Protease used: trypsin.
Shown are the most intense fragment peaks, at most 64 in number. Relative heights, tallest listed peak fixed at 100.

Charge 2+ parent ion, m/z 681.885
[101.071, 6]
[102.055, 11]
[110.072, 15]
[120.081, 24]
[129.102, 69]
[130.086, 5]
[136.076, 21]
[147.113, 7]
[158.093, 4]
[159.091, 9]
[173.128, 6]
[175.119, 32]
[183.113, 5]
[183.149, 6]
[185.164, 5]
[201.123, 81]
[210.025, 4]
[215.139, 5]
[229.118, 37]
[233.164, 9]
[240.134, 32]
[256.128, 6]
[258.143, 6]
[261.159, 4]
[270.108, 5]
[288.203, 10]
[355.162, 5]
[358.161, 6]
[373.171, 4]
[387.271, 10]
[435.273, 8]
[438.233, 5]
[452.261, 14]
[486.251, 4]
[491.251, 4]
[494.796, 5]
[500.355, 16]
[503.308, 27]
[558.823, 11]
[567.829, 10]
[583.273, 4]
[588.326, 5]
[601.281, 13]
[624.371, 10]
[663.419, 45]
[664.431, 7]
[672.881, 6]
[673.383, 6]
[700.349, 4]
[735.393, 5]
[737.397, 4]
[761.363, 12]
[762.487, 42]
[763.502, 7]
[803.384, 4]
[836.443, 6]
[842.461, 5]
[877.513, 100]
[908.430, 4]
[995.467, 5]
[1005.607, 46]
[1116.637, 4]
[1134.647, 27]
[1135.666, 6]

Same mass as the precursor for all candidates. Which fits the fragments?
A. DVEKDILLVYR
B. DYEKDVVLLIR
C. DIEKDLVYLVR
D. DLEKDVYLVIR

D fits best. In terms of matched b and y ions, the counts are 4 for A, 3 for B, 13 for C and 17 for D.

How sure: 99%
Peak assignments:
175.119  y1
288.203  y2
387.271  y3
500.355  y4
663.419  y5
762.487  y6
877.513  y7
1005.607  y8
503.308  y8²⁺
1134.647  y9
567.829  y9²⁺
624.371  y10²⁺
229.118  b2
358.161  b3
486.251  b4
601.281  b5
700.349  b6
158.093  y1-NH3
494.796  y8-NH3²⁺
1116.637  y9-H2O
558.823  y9-H2O²⁺
583.273  b5-H2O
201.123  a2
672.881  precursor-H2O²⁺
240.134  internal EK-H2O
258.143  internal EK
355.162  internal EKD-H2O
373.171  internal EKD
491.251  internal DVYL
102.055  Imm-E
136.076  Imm-Y
673.383  precursor-H2O²⁺ M+1